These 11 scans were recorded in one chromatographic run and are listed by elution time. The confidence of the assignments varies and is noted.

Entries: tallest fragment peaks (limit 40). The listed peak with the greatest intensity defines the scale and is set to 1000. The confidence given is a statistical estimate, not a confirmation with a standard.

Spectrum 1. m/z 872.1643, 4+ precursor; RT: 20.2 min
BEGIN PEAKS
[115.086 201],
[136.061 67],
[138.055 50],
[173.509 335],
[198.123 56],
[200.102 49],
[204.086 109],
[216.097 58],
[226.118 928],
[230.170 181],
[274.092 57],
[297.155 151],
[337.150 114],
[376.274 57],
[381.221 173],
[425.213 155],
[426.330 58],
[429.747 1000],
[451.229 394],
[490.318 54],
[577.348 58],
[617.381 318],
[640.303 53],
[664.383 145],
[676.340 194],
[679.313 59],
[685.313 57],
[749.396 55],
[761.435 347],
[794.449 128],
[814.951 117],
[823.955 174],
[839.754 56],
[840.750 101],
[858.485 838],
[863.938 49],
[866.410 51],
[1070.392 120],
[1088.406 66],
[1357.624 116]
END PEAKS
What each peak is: 230.170 -> tag ion | 297.155 -> int. AQP | 376.274 -> y1 | 381.221 -> y5^2+ | 425.213 -> int. AQPQ | 429.747 -> y6^2+ | 451.229 -> int. QPQP | 490.318 -> y2 | 577.348 -> y3 | 640.303 -> int. PQAQSQ | 664.383 -> y4 | 676.340 -> int. PQPQPQ | 749.396 -> y12^2+ | 761.435 -> y5 | 858.485 -> y6 | 1070.392 -> b11-H2O | 1088.406 -> b11
Proposed sequence: DGGGENTEEAQPQPQPQPQPQAQSQPPSSNK(tmt)
How sure: probable, 90%
Not ruled out: none close
Precursor mass error: -0.4 ppm | Explained intensity: 55%

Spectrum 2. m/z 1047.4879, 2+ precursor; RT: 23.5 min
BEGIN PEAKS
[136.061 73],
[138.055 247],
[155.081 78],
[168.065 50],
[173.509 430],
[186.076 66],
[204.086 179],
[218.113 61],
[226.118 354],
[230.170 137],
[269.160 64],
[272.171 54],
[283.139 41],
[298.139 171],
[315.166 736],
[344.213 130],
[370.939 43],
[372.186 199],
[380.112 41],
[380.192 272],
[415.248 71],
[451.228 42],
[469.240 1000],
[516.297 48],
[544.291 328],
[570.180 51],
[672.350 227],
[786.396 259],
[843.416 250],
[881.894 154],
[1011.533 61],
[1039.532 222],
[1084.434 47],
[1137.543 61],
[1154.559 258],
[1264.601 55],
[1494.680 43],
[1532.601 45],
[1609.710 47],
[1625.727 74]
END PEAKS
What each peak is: 155.081 -> int. GP | 218.113 -> y2 | 226.118 -> int. PQ | 230.170 -> tag ion | 283.139 -> int. GPQ | 298.139 -> y3-NH3 | 315.166 -> y3 | 344.213 -> b1 | 372.186 -> y4 | 380.192 -> int. PGPQ | 415.248 -> b2 | 469.240 -> y5 | 516.297 -> a3 | 544.291 -> b3 | 672.350 -> b4 | 786.396 -> b5 | 843.416 -> b6 | 1011.533 -> a8 | 1039.532 -> b8 | 1137.543 -> b9-NH3 | 1154.559 -> b9 | 1625.727 -> b14
Proposed sequence: (tmt)-NAEQNGPVDGQGDNPGPQA
How sure: secure, 99%
Not ruled out: none close
Precursor mass error: -0.0 ppm | Explained intensity: 74%

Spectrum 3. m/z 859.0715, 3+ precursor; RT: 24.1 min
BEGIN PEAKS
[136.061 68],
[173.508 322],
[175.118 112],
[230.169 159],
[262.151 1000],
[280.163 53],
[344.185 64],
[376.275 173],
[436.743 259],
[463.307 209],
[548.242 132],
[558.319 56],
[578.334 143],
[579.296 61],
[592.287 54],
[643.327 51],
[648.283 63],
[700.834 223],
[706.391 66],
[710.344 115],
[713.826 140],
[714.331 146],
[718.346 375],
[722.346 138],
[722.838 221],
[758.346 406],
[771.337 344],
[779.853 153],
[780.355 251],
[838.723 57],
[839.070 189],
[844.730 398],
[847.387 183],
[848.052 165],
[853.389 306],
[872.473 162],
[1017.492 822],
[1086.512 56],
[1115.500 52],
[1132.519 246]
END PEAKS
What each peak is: 175.118 -> y1 | 230.169 -> tag ion | 262.151 -> y2 | 344.185 -> b4^2+ | 548.242 -> y5 | 558.319 -> b3 | 718.346 -> y7 | 847.387 -> y8 | 1017.492 -> y10 | 1115.500 -> y11-NH3 | 1132.519 -> y11
Proposed sequence: (tmt)-GRDEARGGGGGQDN(deam)GLEGLGNDSR isolated at M+1
How sure: favoured, 80%
Not ruled out: none close

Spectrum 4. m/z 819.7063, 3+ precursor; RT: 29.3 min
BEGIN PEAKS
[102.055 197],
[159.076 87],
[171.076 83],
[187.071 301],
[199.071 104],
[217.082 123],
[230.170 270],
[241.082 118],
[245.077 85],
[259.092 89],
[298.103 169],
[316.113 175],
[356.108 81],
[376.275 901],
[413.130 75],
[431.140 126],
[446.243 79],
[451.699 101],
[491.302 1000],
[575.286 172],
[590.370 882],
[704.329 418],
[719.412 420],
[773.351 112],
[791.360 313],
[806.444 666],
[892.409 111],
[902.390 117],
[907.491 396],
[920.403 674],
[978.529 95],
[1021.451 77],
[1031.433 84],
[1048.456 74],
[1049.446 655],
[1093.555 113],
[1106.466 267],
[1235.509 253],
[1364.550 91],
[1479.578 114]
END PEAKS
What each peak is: 102.055 -> Imm-E | 159.076 -> int. EG-CO | 187.071 -> int. EG | 199.071 -> int. ES-H2O | 217.082 -> int. ES | 230.170 -> tag ion | 241.082 -> int. Q(deam)E-H2O | 245.077 -> int. ED | 259.092 -> int. Q(deam)E | 298.103 -> int. EEG-H2O | 316.113 -> int. EEG | 376.275 -> y1 | 431.140 -> int. GEED | 446.243 -> b2 | 491.302 -> y2 | 575.286 -> b3 | 590.370 -> y3 | 704.329 -> b4 | 719.412 -> y4 | 773.351 -> b5-H2O | 791.360 -> b5 | 806.444 -> y5 | 892.409 -> a6 | 902.390 -> b6-H2O | 907.491 -> y6 | 920.403 -> b6 | 978.529 -> y7 | 1021.451 -> a7 | 1031.433 -> b7-H2O | 1049.446 -> b7 | 1093.555 -> y8 | 1106.466 -> b8 | 1235.509 -> b9 | 1364.550 -> b10 | 1479.578 -> b11
Proposed sequence: (tmt)-SQ(deam)EESEEGEEDATSEVDK(tmt)
How sure: secure, 98%
Not ruled out: none close
Precursor mass error: +0.1 ppm | Explained intensity: 96%

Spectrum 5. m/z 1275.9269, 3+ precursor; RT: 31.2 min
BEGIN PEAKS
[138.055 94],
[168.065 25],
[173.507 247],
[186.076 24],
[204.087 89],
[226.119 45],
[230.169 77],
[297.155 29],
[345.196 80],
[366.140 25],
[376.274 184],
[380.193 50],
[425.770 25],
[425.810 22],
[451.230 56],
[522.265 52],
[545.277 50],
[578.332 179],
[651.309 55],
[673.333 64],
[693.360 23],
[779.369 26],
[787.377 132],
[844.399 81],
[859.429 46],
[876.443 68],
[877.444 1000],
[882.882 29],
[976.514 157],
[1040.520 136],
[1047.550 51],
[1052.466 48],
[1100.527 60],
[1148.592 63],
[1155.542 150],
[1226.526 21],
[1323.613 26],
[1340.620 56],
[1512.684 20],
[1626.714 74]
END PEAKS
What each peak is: 226.119 -> int. PQ | 230.169 -> tag ion | 297.155 -> int. PQA | 345.196 -> b1 | 376.274 -> y1 | 380.193 -> int. PGPQ | 451.230 -> int. PGPQA | 522.265 -> int. PGPQAA | 545.277 -> b3 | 578.332 -> y3 | 673.333 -> b4 | 693.360 -> y4 | 787.377 -> b5 | 844.399 -> b6 | 859.429 -> y6-H2O | 877.444 -> y6 | 976.514 -> y7 | 1040.520 -> b8 | 1047.550 -> y8 | 1100.527 -> y20^2+ | 1148.592 -> y9 | 1155.542 -> b9 | 1340.620 -> b11 | 1512.684 -> b13 | 1626.714 -> b14
Proposed sequence: (tmt)-N(deam)AEQNGPVDGQGDNPGPQAAEQGTDTAVPSDSDK(tmt)
How sure: secure, 99%
Not ruled out: none close
Precursor mass error: -0.7 ppm | Explained intensity: 78%

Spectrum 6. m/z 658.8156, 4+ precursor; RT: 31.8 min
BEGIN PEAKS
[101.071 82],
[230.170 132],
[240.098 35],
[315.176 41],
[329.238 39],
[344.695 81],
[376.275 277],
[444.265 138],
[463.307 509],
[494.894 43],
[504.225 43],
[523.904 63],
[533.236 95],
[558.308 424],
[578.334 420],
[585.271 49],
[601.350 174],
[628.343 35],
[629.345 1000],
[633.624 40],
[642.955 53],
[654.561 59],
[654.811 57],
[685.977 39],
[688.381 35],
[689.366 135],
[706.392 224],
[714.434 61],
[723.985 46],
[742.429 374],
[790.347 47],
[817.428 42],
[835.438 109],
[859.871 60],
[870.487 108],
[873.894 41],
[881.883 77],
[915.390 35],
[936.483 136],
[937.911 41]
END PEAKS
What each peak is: 101.071 -> Imm-Q | 230.170 -> tag ion | 329.238 -> b1 | 344.695 -> y4-H2O^2+ | 376.275 -> y1 | 444.265 -> b2 | 463.307 -> y2 | 558.308 -> b3 | 578.334 -> y3 | 601.350 -> a4 | 629.345 -> b4 | 654.561 -> prec-NH3^4+ | 654.811 -> prec-NH3^4+ isotope | 688.381 -> y4-H2O | 689.366 -> y4-NH3 | 706.392 -> y4 | 714.434 -> a5 | 742.429 -> b5 | 817.428 -> y5-H2O | 835.438 -> y5 | 870.487 -> b6 | 881.883 -> y14^2+ | 936.483 -> y6
Proposed sequence: (tmt)-VDNALQSGNSQESVTEQDSK(tmt) + a calcium ion in place of two protons (+37.947 Da) (site open)
How sure: probable, 90%
Not ruled out: none close

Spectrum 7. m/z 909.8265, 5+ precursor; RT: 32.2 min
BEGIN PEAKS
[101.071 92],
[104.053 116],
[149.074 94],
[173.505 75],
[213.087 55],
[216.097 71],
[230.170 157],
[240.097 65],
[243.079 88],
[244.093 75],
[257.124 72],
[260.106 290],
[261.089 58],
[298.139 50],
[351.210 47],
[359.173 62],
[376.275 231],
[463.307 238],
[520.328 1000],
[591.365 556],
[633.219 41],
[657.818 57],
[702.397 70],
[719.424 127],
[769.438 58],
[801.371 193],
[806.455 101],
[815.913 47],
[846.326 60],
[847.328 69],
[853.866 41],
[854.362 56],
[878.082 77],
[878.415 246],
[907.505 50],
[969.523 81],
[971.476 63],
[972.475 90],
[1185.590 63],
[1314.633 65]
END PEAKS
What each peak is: 101.071 -> Imm-Q | 104.053 -> Imm-M | 216.097 -> int. SQ | 230.170 -> tag ion | 243.079 -> b2-NH3 | 244.093 -> int. DQ | 257.124 -> int. QQ | 260.106 -> b2 | 261.089 -> int. EM | 298.139 -> int. PAE | 351.210 -> y5-H2O^2+ | 359.173 -> b3 | 376.275 -> y1 | 463.307 -> y2 | 520.328 -> y3 | 591.365 -> y4 | 702.397 -> y5-NH3 | 719.424 -> y5 | 769.438 -> int. PAENK(tmt) | 806.455 -> y6 | 854.362 -> b14^2+ | 907.505 -> y7
Proposed sequence: MQVDQEEPHVEEQQQQTPAENK(tmt)AESEEMETSQAGSK(tmt)
How sure: probable, 90%
Not ruled out: none close
Precursor mass error: +0.0 ppm | Explained intensity: 71%

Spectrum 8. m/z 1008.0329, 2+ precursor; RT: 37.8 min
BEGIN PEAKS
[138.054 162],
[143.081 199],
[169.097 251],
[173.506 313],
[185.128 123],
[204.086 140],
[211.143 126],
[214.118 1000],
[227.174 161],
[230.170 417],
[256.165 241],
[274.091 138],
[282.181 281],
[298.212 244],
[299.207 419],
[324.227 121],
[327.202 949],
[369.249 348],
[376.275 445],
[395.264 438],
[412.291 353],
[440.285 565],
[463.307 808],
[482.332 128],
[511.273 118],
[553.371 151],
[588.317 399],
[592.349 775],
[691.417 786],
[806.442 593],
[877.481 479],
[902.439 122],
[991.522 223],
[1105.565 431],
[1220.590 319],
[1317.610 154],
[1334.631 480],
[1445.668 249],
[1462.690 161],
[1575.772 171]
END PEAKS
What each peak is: 143.081 -> b2 | 185.128 -> int. AL | 214.118 -> b3 | 227.174 -> int. LL | 230.170 -> tag ion | 256.165 -> int. AAL | 298.212 -> int. ALL | 299.207 -> a4 | 327.202 -> b4 | 369.249 -> int. AALL | 376.275 -> y1 | 412.291 -> a5 | 440.285 -> b5 | 463.307 -> y2 | 553.371 -> b6 | 592.349 -> y3 | 691.417 -> y4 | 806.442 -> y5 | 877.481 -> y6 | 991.522 -> y7 | 1105.565 -> y8 | 1220.590 -> y9 | 1317.610 -> y10-NH3 | 1334.631 -> y10 | 1445.668 -> y11-NH3 | 1462.690 -> y11 | 1575.772 -> y12
Proposed sequence: AAALLLQNDNNADVESK(tmt)
How sure: secure, 99%
Not ruled out: none close
Precursor mass error: -1.1 ppm | Explained intensity: 80%

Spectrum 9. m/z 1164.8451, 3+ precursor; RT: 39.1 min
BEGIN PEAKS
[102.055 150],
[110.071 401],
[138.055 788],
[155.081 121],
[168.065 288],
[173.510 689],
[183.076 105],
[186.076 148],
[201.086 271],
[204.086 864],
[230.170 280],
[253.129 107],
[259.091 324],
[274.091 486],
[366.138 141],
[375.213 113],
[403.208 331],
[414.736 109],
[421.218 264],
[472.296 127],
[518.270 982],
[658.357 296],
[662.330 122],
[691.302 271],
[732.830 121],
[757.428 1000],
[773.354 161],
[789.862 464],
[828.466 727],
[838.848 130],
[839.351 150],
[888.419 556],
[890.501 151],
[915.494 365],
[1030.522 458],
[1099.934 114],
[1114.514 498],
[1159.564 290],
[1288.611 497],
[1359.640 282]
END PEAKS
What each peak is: 102.055 -> Imm-E | 110.071 -> Imm-H | 155.081 -> int. PG | 183.076 -> int. EA-H2O | 201.086 -> int. EA | 230.170 -> tag ion | 253.129 -> y2 | 259.091 -> int. EE | 403.208 -> y4-H2O | 421.218 -> y4 | 472.296 -> b2 | 518.270 -> y5 | 658.357 -> b4 | 662.330 -> y7 | 757.428 -> b5 | 773.354 -> y8-H2O | 789.862 -> y17-H3PO4^2+ | 828.466 -> b6 | 838.848 -> y17^2+ | 839.351 -> y17^2+ isotope | 888.419 -> y9 | 915.494 -> b7 | 1030.522 -> b8 | 1114.514 -> y11 | 1159.564 -> b9 | 1288.611 -> b10 | 1359.640 -> b11
Proposed sequence: (tmt)-LEEGVASDEEAEEAQPGSGPS(ph)PEPEGSPPAHP
How sure: probable, 85%
Not ruled out: (tmt)-LEEGVASDEEAEEAQPGS(ph)GPSPEPEGSPPAHP, outside chance, 15%
The peaks do not settle the modification site.
Precursor mass error: +1.2 ppm | Explained intensity: 69%

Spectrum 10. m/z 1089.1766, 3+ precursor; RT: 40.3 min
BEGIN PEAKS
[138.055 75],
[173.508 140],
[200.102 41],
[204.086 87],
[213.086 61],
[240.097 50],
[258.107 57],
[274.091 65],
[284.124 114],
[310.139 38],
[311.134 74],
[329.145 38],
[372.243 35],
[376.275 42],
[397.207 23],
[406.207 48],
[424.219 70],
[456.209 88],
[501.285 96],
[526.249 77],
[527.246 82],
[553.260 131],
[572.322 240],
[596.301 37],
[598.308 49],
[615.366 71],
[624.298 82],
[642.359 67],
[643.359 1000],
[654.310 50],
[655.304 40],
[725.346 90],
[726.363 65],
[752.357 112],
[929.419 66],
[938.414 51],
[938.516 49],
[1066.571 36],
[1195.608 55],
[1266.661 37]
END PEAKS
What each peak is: 200.102 -> int. AQ | 213.086 -> int. PD | 258.107 -> y3-H2O | 284.124 -> int. APD | 311.134 -> int. QEA-H2O | 329.145 -> int. QEA | 372.243 -> b2 | 397.207 -> int. PDAL | 424.219 -> int. PPTQ | 456.209 -> int. PTQE | 501.285 -> b3 | 526.249 -> int. PDALE | 527.246 -> int. PTQEA | 553.260 -> int. PPTQE | 572.322 -> b4 | 615.366 -> a5 | 624.298 -> int. PPTQEA | 643.359 -> b5 | 654.310 -> int. PDALEQ | 655.304 -> int. PTQEAQ | 929.419 -> y9 | 938.516 -> b8 | 1066.571 -> b9 | 1195.608 -> b10 | 1266.661 -> b11
Proposed sequence: (tmt)-AAEAAPPTQEAQGETEPTEQAPDALEQAAD
How sure: probable, 90%
Not ruled out: none close
Precursor mass error: -0.9 ppm | Explained intensity: 73%

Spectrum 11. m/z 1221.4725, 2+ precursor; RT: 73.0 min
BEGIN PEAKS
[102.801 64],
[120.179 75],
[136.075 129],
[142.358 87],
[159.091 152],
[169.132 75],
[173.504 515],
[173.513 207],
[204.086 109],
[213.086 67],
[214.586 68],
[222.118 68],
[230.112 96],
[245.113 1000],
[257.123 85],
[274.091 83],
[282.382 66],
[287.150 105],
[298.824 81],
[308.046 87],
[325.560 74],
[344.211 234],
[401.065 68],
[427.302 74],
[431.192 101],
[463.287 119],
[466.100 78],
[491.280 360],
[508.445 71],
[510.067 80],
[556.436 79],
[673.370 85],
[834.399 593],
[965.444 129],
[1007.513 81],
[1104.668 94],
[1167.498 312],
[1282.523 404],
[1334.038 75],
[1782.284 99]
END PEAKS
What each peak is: 136.075 -> Imm-Y | 159.091 -> Imm-W | 245.113 -> y2 | 257.123 -> int. QQ | 344.211 -> b1 | 431.192 -> y3 | 463.287 -> a2 | 491.280 -> b2 | 834.399 -> b5 | 965.444 -> b6 | 1167.498 -> b8 | 1282.523 -> b9
Proposed sequence: (tmt)-NFPMDMSDDYET(ph)QQWPE
How sure: favoured, 75%
Not ruled out: (tmt)-NFPMDMSDDY(ph)ETQQWPE, outside chance, 25%
The peaks do not settle the modification site.

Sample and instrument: Species: Homo sapiens. Experimental condition: material: pituitary tumour tissue; clinical group: non-functioning pituitary tumour; extract: TiO2 phosphopeptide enrichment; tmt channels: non-invasive/non-recurrent (126), invasive (127, 129), recurrent (130); fraction: bRPLC fraction 12. Protease for the digest: trypsin. Spectra were acquired by HCD fragmentation; the instrument was LTQ Orbitrap.